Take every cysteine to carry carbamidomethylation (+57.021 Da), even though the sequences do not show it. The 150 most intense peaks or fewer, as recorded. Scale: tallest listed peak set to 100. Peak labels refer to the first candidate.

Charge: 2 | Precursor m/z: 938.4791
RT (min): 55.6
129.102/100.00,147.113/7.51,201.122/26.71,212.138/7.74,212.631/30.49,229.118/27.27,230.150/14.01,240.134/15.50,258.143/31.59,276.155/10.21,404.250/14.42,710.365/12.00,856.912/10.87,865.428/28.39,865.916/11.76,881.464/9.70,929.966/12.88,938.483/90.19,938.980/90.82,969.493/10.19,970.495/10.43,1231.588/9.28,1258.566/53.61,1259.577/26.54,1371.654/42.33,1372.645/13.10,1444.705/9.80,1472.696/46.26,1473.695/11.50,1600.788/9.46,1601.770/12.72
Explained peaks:
y1-H2O	129.102
y1	147.113
a2	201.122
int. TK-H2O	212.138
b2	229.118
int. TK	230.150
y2-H2O	258.143
y2	276.155
y3	404.250
y12(2+)	710.365
b15-NH3(2+)	856.912
b15(2+)	865.428
parent-NH3(2+)	929.966
b9	969.493
b9 M+1	970.495
b11	1258.566
b11 M+1	1259.577
b12	1371.654
a13	1444.705
b13	1472.696
b13 M+1	1473.695
b14	1600.788
Match: DLIDAVARDCELTKEK
ID confidence: very high
Elemental formula: C78H134N22O29S
Calculated monoisotopic mass: 1874.9408 Da
Mass error: +1.5 ppm

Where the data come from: Sample: Hyphomicrobium sp. MC8b. Sample conditions: strain: MC8b; material: cells; medium: mineral minimal medium; time: exponential phase; genome: PRJEB40967. The protein sample was treated with trypsin for digestion. The mass spectrometer was Q Exactive HF.